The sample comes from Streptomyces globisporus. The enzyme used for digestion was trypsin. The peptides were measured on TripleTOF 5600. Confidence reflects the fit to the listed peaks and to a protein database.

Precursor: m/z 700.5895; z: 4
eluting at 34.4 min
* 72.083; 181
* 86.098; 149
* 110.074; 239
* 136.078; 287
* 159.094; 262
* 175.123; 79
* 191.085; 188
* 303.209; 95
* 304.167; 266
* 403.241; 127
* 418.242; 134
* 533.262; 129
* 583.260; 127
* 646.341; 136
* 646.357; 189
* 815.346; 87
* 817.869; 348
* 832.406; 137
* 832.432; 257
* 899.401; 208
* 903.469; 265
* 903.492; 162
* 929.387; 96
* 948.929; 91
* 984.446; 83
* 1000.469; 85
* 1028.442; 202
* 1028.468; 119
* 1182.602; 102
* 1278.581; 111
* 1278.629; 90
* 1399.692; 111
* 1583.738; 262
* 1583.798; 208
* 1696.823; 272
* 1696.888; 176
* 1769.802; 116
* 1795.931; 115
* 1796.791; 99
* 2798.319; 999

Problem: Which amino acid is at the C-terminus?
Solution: It is lysine (K).

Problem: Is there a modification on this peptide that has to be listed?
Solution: Negative.

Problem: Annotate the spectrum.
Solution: imm V = 72.08, imm L/I = 86.10, imm H = 110.07, imm Y = 136.08, imm W = 159.09, y2 = 303.21, y3 = 418.24, y4 = 533.26, b10 2+ = 583.26, y5 = 646.36, b7 = 815.35, b15 2+ = 817.87, y6 = 832.43, b16 2+ = 899.40, y7 = 903.47, b8 = 929.39, b17 2+ = 948.93, b18 2+ = 984.45, a9 = 1000.47, b9 = 1028.47, b11 = 1278.63

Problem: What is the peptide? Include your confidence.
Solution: DRELGEDNVHIGPSDYVAWLDDRK (confident)

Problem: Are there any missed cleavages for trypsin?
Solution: 2 found, after R2 and R23.

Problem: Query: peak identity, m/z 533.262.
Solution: Assignment for m/z 533.262: y4, i.e. the last 4 residues (DDRK), charge 1+.

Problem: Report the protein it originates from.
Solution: Inositol-3-phosphate synthase (ID875_08815, A0A927GMK8), residues 250 to 273; number of other genes with the same peptide: 1.

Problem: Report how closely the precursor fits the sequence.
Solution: Calculated m/z: 700.5888; error: +1.0 ppm.